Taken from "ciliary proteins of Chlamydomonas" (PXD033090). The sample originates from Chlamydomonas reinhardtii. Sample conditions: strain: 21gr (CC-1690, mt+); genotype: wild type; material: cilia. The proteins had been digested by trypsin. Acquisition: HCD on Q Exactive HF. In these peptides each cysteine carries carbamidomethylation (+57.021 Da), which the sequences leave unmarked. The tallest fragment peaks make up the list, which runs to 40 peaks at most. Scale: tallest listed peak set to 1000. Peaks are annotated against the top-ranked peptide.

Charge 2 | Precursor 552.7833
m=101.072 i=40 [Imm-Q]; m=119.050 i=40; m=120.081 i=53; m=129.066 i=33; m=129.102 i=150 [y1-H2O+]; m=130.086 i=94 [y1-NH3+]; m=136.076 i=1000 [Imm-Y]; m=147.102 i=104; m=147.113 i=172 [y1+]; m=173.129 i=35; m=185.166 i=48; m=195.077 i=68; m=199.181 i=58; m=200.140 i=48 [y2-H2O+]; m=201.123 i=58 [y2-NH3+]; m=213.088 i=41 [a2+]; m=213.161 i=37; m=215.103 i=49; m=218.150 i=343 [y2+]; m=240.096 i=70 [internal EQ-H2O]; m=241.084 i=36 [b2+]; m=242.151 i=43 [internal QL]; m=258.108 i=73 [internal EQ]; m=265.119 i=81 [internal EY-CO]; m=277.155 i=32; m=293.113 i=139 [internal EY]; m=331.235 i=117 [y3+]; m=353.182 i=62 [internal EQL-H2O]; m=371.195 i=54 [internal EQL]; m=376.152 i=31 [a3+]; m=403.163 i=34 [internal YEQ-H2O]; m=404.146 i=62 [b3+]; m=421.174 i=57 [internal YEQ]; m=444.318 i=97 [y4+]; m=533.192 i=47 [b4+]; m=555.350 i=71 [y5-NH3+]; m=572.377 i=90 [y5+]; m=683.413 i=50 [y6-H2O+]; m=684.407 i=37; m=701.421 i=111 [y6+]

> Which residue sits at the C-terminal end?
Lysine [K].

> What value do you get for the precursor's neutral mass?
1103.552 Da, the result of (m/z minus 1.00728) times 2.

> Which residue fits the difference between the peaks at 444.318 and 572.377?
Spacing 128.059 -> glutamine (Q), residue mass 128.059.

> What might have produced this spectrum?
[-17.0265]-QEYEQLIAK (prob. 99%)

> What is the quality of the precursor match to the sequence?
Error +2.0 ppm vs. calculated m/z 552.7822.

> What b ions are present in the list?
b2, b3 and b4.

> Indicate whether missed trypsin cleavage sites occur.
Count: 0.

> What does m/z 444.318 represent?
Identity of m/z 444.318: y4+ - the last 4 residues (LIAK), charge 1+.